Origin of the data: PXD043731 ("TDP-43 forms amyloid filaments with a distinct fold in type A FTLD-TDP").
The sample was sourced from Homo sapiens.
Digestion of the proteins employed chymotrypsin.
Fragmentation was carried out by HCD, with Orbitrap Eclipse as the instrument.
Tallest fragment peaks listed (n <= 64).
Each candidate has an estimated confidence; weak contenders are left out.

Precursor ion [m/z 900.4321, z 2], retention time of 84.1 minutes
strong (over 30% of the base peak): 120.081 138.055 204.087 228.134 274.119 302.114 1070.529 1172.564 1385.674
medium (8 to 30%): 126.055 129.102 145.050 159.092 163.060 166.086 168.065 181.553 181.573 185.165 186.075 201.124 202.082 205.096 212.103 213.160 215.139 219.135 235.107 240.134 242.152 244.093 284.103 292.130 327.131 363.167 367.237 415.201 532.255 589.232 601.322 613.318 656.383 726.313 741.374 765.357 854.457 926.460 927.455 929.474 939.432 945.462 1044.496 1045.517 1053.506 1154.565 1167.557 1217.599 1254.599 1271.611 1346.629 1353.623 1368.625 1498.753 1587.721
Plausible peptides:
#1 DWINVQDRPNDVESL (near certain, 99%)
Chemical formula: C77H118N22O28; Mass error: +0.6 ppm; Explained intensity: 37%; Bonds covered: 8 of 14; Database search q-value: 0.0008; Protein match: RB1-inducible coiled-coil protein 1 (RB1CC1, Q8TDY2); Residues: 310-324; Taxon: Homo sapiens; Order not fixed by the main ion series: D1-W2, R8-D11, V12-E13, S14-L15
Peak assignments:
mz,ion
219.135,y2
929.474,y8
1044.496,y9
1172.564,y10
1271.611,y11
1385.674,y12
1498.753,y13
302.114,b2
415.201,b3
1353.623,b11
201.124,y2-18
1154.565,y10-18
1254.599,y11-17
1368.625,y12-17
741.374,y13-17(2+)
284.103,b2-18
274.119,a2
327.131,internal PND
159.092,Imm-W